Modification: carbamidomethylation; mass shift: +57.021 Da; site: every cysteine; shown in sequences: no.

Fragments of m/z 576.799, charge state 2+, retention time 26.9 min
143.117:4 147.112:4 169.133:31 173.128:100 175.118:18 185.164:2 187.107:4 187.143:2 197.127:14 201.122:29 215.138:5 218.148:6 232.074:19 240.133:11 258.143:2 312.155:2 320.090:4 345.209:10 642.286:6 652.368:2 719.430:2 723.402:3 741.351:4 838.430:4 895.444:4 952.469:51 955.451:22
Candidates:
#1 SLGGDATYAVAK [near certain]
Modified residues: none | Formula: C50H81N13O18 | Theoretical neutral mass: 1151.5823 Da | Bond coverage: 7 of 11 | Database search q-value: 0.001 | Measured neutral mass: 1151.583 Da
Interpreted peaks:
147.112: y1
218.148: y2
652.368: y6
723.402: y7
838.430: y8
895.444: y9
952.469: y10
201.122: b2
258.143: b3
240.133: b3-H2O
173.128: a2

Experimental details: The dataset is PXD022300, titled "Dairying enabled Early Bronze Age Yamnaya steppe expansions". Ancient dental calculus from individuals of the western Eurasian steppe, from the Eneolithic to the Late Bronze Age, was analysed by shotgun palaeoproteomics. The aim was to detect dietary milk proteins and their animal source, and to test whether dairying began at the start of the Early Bronze Age. Each run is one individual's calculus extract. Protease used: trypsin. Acquisition instrument: Q Exactive HF.